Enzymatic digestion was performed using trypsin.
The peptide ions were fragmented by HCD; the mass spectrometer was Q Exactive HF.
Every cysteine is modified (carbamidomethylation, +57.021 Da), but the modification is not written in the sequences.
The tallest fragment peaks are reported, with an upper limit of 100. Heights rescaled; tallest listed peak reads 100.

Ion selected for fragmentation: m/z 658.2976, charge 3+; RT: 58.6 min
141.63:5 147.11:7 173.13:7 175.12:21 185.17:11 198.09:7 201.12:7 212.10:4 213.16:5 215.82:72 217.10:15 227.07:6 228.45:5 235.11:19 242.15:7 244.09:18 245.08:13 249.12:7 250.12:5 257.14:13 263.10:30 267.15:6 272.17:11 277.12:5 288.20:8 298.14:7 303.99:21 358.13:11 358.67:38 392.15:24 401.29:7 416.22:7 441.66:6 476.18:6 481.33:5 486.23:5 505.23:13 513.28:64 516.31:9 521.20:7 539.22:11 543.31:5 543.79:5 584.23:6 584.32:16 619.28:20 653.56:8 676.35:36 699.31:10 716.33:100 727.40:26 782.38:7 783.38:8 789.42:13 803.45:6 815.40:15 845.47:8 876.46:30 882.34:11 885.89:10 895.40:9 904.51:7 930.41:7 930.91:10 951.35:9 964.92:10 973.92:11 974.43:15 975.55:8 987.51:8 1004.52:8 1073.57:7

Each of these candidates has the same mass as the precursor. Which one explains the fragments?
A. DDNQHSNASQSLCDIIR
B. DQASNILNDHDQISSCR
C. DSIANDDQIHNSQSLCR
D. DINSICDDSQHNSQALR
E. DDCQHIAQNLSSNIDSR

Candidate A, DDNQHSNASQSLCDIIR. Matched fragment ions of the b and y series: 10 for A, 2 for B, 1 for C, 2 for D and 1 for E.

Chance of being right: 0.99
Matched peaks:
mz,ion
175.12,y1
288.20,y2
401.29,y3
441.66,b8^2
476.18,b9-H2O^2
516.31,y4
584.23,b11-NH3^2
676.35,y5
789.42,y6
876.46,y7
882.34,b8
951.35,b9-H2O
1004.52,y8